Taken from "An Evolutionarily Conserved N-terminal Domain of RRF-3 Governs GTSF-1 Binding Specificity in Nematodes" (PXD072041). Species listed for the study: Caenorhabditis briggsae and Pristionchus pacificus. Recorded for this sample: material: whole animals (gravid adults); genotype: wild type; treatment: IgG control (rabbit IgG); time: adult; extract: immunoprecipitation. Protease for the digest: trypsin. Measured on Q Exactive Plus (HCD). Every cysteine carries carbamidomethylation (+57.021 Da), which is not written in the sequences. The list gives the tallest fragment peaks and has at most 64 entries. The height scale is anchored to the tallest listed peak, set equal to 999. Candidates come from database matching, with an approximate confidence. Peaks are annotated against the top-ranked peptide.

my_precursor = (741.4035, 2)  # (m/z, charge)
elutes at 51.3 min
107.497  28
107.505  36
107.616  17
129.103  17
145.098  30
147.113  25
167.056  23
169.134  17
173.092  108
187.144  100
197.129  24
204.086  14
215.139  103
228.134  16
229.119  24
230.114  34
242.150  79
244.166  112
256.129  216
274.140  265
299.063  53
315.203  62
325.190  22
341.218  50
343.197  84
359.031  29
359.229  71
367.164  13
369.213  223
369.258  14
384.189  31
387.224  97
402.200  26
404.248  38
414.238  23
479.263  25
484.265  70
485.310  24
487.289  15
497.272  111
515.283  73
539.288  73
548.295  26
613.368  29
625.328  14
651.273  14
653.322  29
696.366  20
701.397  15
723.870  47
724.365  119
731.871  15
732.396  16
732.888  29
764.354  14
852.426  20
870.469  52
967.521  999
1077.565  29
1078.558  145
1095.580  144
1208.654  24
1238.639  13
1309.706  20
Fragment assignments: 147.113 -> y1 +K, 244.166 -> y2 +P, 315.203 -> y3 +A, 485.310 -> y5 +GL, 613.368 -> y6 +Q, 870.469 -> y9 +GAE, 967.521 -> y10 +P, 484.265 -> y10^2+, 1095.580 -> y11 +Q, 548.295 -> y11^2+, 1208.654 -> y12 +I, 1309.706 -> y13 +T, 173.092 -> b2 +TA, 274.140 -> b3 +T, 387.224 -> b4 +I, 515.283 -> b5 +Q, 1238.639 -> b13, 129.103 -> y1-H2O, 1077.565 -> y11-H2O, 1078.558 -> y11-NH3, 539.288 -> y11-H2O^2+, 256.129 -> b3-H2O, 369.213 -> b4-H2O, 497.272 -> b5-H2O, 145.098 -> a2, 359.229 -> a4, 487.289 -> a5, 732.396 -> precursor-H2O^2+, 732.888 -> precursor-NH3^2+, 187.144 -> TI-CO internal, 197.129 -> TI-H2O internal, 215.139 -> TI internal, 242.150 -> IQ internal, 325.190 -> TIQ-H2O internal, 343.197 -> TIQ internal, 414.238 -> ATIQ internal
Possible sequences:
1) TATIQPGAEQGLAPK [99%]
PTMs: none; Chemical formula: C64H108N18O22; Matched intensity: 82%; Cleavages seen: 10 of 14; From protein: Rpn-12 (WBGene00111956, A0A2A6CW93); Residues: 35-49; Protein's organism: Pristionchus pacificus; Precursor neutral mass: 1480.792 Da; Residues whose order the peaks leave open: T1-A2, G7-E9, G11-L12